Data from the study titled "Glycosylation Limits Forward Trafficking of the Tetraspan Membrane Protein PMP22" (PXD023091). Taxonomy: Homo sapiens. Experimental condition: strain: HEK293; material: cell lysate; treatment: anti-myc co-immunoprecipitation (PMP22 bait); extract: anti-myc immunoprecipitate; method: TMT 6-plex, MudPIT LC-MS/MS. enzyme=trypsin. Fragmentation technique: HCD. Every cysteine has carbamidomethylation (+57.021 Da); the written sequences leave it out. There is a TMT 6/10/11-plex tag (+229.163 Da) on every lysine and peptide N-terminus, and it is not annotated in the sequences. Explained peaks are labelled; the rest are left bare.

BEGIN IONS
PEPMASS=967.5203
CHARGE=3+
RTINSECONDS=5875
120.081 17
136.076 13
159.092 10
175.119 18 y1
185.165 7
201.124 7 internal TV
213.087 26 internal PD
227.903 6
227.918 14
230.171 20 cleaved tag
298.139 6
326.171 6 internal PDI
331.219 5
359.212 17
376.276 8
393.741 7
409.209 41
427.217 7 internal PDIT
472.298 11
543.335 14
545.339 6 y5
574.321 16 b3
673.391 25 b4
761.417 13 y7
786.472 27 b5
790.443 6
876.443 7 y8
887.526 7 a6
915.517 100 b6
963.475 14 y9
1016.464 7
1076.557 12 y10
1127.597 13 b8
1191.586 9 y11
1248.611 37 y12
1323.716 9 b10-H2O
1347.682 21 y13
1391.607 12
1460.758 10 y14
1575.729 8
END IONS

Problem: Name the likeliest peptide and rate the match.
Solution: MVNVLEPDITVIVGDLSDSEASVLR
Reliability: 0.99
Alternative assignments: none found

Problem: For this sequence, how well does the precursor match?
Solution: The error is -0.8 ppm relative to the theoretical m/z of 967.5211.